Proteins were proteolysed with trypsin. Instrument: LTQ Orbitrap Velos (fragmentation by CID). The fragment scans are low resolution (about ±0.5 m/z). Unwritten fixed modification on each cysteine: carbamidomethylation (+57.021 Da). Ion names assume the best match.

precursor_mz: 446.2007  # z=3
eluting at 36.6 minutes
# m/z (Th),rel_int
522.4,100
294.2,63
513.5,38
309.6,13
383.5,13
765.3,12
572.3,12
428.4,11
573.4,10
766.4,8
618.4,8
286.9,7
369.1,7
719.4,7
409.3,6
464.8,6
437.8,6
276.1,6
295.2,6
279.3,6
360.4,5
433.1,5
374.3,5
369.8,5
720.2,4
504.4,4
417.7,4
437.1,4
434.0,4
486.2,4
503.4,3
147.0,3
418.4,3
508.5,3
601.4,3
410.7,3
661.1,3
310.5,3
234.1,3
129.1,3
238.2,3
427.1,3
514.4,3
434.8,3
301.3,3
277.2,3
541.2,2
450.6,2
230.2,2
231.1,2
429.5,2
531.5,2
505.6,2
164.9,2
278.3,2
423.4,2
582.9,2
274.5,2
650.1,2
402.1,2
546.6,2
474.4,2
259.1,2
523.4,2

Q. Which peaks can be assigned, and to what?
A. 147.0 (y1), 276.1 (b2), 294.2 (y2), 309.6 (b5++), 383.5 (b6++), 409.3 (y3), 417.7 (y6++), 503.4 (b4), 513.5 (b8-H2O++), 522.4 (b8++), 531.5 (y8++), 572.3 (y4), 618.4 (b5), 719.4 (y5), 765.3 (b6)

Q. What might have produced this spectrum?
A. CDKVDFYDFK
Confidence: 0.99
Alternative assignments: -

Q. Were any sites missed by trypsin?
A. 1, located after K3.

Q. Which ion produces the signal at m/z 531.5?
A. m/z 531.5 corresponds to y8++, i.e. the last 8 residues (KVDFYDFK), charge 2+.